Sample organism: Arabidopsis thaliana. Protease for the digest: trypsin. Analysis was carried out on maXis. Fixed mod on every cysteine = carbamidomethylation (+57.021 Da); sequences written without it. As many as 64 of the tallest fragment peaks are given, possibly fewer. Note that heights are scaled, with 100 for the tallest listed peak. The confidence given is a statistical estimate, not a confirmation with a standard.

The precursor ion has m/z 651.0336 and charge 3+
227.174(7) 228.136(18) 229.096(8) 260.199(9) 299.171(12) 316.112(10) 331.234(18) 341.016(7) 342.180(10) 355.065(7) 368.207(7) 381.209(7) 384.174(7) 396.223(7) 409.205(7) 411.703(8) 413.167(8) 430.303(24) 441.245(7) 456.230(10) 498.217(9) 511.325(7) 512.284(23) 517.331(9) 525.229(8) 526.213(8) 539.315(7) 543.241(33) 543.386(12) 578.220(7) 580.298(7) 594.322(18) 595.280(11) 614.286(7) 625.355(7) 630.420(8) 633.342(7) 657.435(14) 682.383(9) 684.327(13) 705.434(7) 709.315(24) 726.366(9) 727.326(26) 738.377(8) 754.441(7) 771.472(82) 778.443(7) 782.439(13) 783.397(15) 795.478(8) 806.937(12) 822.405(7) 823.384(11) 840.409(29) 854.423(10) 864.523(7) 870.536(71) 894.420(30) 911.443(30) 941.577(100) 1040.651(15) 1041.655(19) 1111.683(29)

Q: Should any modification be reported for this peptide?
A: No modifications to list.

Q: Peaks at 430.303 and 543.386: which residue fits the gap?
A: Subtraction gives 113.083, which matches the residue mass of leucine or isoleucine (L/I) (113.084).

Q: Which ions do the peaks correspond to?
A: [(228.136, "b2+"), (260.199, "y2+"), (299.171, "b3+"), (316.112, "internal ADE"), (331.234, "y3+"), (342.180, "internal NNL"), (413.167, "internal ADEP"), (430.303, "y4+"), (441.245, "internal VNNL"), (525.229, "b5-H2O+"), (526.213, "b5-NH3+"), (539.315, "internal PSLAVA"), (543.241, "b5+"), (543.386, "y5+"), (657.435, "y6+"), (709.315, "b7-H2O+"), (727.326, "b7+"), (754.441, "y7-NH3+"), (771.472, "y7+"), (822.405, "b8-H2O+"), (823.384, "b8-NH3+"), (840.409, "b8+"), (870.536, "y8+"), (894.420, "b9-NH3+"), (911.443, "b9+"), (941.577, "y9+"), (1040.651, "y10+"), (1041.655, "y10+ M+1"), (1111.683, "y11+")]

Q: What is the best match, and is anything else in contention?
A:
  NLADEPSLAVAVNNLVALK [near certain]

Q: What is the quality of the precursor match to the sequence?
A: Error in ppm: +0.2 (calculated m/z 651.0335).